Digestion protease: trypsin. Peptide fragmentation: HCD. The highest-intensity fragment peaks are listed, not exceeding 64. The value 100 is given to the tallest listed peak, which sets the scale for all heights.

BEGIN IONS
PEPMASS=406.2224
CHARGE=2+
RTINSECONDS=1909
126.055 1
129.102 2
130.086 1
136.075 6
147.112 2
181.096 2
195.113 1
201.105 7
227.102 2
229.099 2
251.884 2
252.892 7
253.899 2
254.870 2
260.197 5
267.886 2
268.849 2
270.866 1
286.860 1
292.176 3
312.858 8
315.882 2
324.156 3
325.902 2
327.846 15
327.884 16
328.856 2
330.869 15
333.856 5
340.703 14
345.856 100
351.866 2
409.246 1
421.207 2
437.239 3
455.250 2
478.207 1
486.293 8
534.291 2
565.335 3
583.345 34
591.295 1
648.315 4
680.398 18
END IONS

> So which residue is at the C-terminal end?
It is lysine (K).

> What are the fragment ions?
147.112 [y1+]; 260.197 [y2+]; 486.293 [y4+]; 583.345 [y5+]; 292.176 [y5++]; 680.398 [y6+]; 340.703 [y6++]; 229.099 [b2+]; 129.102 [y1-H2O+]; 130.086 [y1-NH3+]; 565.335 [y5-H2O+]; 201.105 [a2+]; 324.156 [internal-PPE]; 421.207 [internal-PPPE]; 437.239 [internal-PPEI]; 534.291 [internal-PPPEI]

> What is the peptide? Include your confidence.
MPPPEIK
Probability: 0.99